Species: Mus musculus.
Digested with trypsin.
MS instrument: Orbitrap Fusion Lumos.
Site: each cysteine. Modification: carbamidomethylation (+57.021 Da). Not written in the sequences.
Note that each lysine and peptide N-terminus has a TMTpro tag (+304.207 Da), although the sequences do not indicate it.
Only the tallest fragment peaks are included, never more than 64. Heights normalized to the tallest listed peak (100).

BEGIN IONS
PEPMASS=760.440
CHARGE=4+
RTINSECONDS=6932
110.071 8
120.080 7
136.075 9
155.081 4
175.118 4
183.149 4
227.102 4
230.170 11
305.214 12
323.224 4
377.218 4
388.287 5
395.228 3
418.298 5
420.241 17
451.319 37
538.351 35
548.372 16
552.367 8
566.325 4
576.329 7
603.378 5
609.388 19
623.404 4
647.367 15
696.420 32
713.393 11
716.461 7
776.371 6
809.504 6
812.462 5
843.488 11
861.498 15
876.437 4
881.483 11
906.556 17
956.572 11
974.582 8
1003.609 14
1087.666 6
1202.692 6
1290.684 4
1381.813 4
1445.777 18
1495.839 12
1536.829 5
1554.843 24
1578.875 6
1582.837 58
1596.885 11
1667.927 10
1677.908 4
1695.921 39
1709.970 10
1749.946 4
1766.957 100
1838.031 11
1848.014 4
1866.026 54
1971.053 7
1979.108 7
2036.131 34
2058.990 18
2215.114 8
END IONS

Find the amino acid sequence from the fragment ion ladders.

The precursor sits at m/z 760.440 with charge 4+, so the neutral mass is 3037.731 Da.

y ions, from the C-terminus, starting at water plus a proton (19.018):
y1 451.319: +432.301 = K(+304.21)
y2 538.351: +87.032 = S
y3 609.388: +71.037 = A
y4 696.420: +87.032 = S
y5 809.504: +113.084 = L/I
y6 906.556: +97.052 = P
y7 1003.609: +97.053 = P
Spacing between the final y ion and MH+: 2035.13 = unidentified residues

b-ion series, N-terminus onward, starting at 1.007 (a proton):
b1 420.241: +419.234 = a mass that would fit D, after taking off the terminal +304.21
b ion 576.329: +156.088 = a mass that would fit R, or G + V
b ion 647.367: +71.038 = A
b ion 861.498: +214.131 = a mass that would fit L/I + T
b ion 974.582: +113.084 = L/I
b ion 1087.666: +113.084 = L/I
b ion 1202.692: +115.026 = D
b ion 1445.777: +243.085 = a mass that would fit D + Q, or E + N, or G + W
b ion 1582.837: +137.060 = H
b ion 1695.921: +113.084 = L/I
b ion 1766.957: +71.036 = A
b ion 1866.026: +99.069 = V
b ion 1979.108: +113.082 = L/I
b ion 2036.131: +57.023 = G

From these steps alone: [419.234 Da][156.088 Da]A[214.131 Da]LLD[243.085 Da]HLAVLGPPLSASK. L = Leu or Ile.

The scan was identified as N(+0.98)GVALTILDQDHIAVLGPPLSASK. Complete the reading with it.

- (+304.21)-N(+0.98): calculated 419.234, observed 419.234
- GV: calculated 156.090, observed 156.088
- LT: calculated 214.132, observed 214.131
- QD: calculated 243.086, observed 243.085
The peptide's calculated mass is 3037.731 Da.

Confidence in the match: 99%
Matched peaks:
immonium H	110.071
internal GP	155.081
intact tag	305.214
internal PPLS	395.228
b_1	420.241
y_1	451.319
y_2	538.351
b_3	576.329
y_3	609.388
b_4	647.367
y_4	696.420
y_5	809.504
b_6-H2O	843.488
b_6	861.498
y_6	906.556
b_7-H2O	956.572
b_7	974.582
y_7	1003.609
b_8	1087.666
b_9	1202.692
b_11	1445.777
a_12	1554.843
b_12	1582.837
a_13	1667.927
b_13-H2O	1677.908
b_13	1695.921
b_14-NH3	1749.946
b_14	1766.957
a_15	1838.031
b_15-H2O	1848.014
b_15	1866.026
b_16	1979.108
b_17	2036.131